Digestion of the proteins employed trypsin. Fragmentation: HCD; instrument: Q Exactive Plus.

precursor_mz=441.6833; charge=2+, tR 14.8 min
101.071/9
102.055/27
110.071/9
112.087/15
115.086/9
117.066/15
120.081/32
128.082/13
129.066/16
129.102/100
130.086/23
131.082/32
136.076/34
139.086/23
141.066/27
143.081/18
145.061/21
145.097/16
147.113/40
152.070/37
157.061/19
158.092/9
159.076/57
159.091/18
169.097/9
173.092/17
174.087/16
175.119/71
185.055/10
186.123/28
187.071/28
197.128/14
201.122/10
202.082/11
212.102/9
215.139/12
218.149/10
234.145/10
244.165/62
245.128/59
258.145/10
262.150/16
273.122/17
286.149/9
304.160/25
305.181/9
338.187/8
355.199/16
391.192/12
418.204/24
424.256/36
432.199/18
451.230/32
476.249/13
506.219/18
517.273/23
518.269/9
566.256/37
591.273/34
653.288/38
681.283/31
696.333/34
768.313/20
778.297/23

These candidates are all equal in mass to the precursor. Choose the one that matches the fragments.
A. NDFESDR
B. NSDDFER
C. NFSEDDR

Candidate B. The b and y ions that match come to 4 for A, 7 for B and 2 for C.

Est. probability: 99%
Ion assignments: Imm-E (102.06); Imm-R-NH3 (112.09); Imm-F (120.08); y1-NH3 (158.09); a2 (174.09); y1 (175.12); b2-NH3 (185.06); b2 (202.08); y2-H2O (286.15); y2 (304.16); y3 (451.23); y4 (566.26); y5 (681.28); y6 (768.31)